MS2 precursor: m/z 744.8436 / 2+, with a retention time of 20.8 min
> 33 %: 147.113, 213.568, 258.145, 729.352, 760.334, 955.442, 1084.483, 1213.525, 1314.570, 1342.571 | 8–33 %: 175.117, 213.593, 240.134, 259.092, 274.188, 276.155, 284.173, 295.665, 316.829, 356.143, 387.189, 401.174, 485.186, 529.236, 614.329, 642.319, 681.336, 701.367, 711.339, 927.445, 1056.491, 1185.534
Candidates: {"RDEQLSPEEEEK": "99%"}
Modifications: none
Elemental formula: C60H97N17O27
Calculated monoisotopic mass: 1487.6740 Da
Mass error: -0.9 ppm
Cleavages seen: 8 of 11
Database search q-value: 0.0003
Species: Homo sapiens
Neutral mass: 1487.673 Da
Order taken from the database: R1-E3, P7-E8
Fragment matches:
- 147.113: y1
- 276.155: y2
- 760.334: y6
- 401.174: b3
- 529.236: b4
- 642.319: b5
- 729.352: b6
- 955.442: b8
- 1084.483: b9
- 1213.525: b10
- 1342.571: b11
- 258.145: y2-H2O
- 387.189: y3-H2O
- 1314.570: y11-H2O
- 711.339: b6-H2O
- 927.445: a8
- 1056.491: a9
- 1185.534: a10
- 259.092: internal-EE
- 356.143: internal-PEE
- 485.186: internal-PEEE

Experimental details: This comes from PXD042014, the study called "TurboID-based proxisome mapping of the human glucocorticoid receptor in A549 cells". Material from Homo sapiens was analysed. The sample: strain: A549; material: cells; extract: streptavidin pull-down of biotinylated proteins. Digestion enzyme: trypsin. The instrument in this experiment was Q Exactive HF; ions were fragmented by HCD.